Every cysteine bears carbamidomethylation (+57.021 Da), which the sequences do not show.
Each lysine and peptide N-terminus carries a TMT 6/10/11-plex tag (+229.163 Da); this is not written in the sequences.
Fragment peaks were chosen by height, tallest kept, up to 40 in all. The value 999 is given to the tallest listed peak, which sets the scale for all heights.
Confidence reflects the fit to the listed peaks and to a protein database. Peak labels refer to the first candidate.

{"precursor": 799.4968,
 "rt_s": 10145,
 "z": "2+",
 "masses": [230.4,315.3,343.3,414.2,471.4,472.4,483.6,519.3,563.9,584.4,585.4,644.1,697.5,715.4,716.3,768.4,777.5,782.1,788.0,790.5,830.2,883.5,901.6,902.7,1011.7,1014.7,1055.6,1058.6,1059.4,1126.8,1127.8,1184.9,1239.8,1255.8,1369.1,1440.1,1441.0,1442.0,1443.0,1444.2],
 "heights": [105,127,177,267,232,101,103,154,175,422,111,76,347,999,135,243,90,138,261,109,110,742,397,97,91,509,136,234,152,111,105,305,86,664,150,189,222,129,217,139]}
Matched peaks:
  715.4 y7
  901.6 y9 +AD
  1014.7 y10 +I
  1184.9 y12 +GL
  1255.8 y13 +A
  343.3 b1 +L
  414.2 b2 +A
  471.4 b3 +G
  584.4 b4 +L
  697.5 b5 +I
  768.4 b6 +A
  883.5 b7 +D
  1055.6 b9 +TA
  1126.8 b10 +A
  1239.8 b11 +L
  315.3 a1
  790.5 parent-H2O^2+
  585.4 b4 iso1
  716.3 y7 iso1
  902.7 y9 iso1
Candidate peptides:
  LAGLIADTAALLAR	99%
PTMs: only the fixed ones; Formula: C69[13C]4H129N18[15N]O20; Monoisotopic mass: 1596.9766 Da; Matched intensity: 68%; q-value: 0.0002; From protein: Phospholipase carboxylesterase (PAPYR_3797, A0ABQ8ULL1); Location: 1244-1257; Taxon: Paratrimastix pyriformis; Residues the ladder does not order: T8-A9, L12-R14

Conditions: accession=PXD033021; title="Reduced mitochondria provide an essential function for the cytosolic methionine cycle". The sample is from Paratrimastix pyriformis. The sample: material: cells; tmt channels: differential centrifugation subcellular fractions (LOPIT). Proteolysis was carried out with trypsin. Data were collected with CID fragmentation on Orbitrap Fusion. Low-resolution MS/MS; allow 0.5 m/z on fragment masses.